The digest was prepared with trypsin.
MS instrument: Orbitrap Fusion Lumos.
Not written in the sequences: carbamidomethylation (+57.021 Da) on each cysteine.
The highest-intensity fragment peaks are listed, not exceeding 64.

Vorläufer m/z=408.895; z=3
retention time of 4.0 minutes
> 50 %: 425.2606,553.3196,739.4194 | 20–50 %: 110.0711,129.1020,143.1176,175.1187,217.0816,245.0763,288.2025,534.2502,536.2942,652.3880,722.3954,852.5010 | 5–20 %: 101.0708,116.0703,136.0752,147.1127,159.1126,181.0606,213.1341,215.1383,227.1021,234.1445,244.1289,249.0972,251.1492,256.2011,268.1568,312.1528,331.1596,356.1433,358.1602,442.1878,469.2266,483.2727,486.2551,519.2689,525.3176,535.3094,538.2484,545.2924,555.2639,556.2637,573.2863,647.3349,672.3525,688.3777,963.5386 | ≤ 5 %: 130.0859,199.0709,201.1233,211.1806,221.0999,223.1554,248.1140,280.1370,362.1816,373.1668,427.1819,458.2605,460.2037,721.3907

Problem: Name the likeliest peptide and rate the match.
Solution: KDEISVQHIR (0.99)

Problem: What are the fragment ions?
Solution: 101.07 -> imm Q | 110.07 -> imm H | 175.12 -> y(1) | 201.12 -> int IS | 213.13 -> y(3) 2+ | 217.08 -> int DE-CO | 223.16 -> int HI-CO | 227.10 -> b(2)-NH3 | 244.13 -> b(2) | 245.08 -> int DE | 251.15 -> int HI | 288.20 -> y(2) | 356.14 -> b(3)-NH3 | 358.16 -> int DEI | 373.17 -> b(3) | 425.26 -> y(3) | 458.26 -> a(4) | 469.23 -> b(4)-NH3 | 486.26 -> b(4) | 535.31 -> y(4)-H2O | 536.29 -> y(4)-NH3 | 545.29 -> a(5) | 553.32 -> y(4) | 556.26 -> b(5)-NH3 | 573.29 -> b(5) | 652.39 -> y(5) | 672.35 -> b(6) | 722.40 -> y(6)-NH3 | 739.42 -> y(6) | 852.50 -> y(7) | 963.54 -> y(8)-H2O

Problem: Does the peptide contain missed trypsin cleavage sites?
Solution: Number missed: 1, directly after K1.

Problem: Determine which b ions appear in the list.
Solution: b2, b3, b4, b5 and b6.

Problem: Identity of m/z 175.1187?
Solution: Assignment for m/z 175.1187: y(1), i.e. the last residue (R), charge 1+.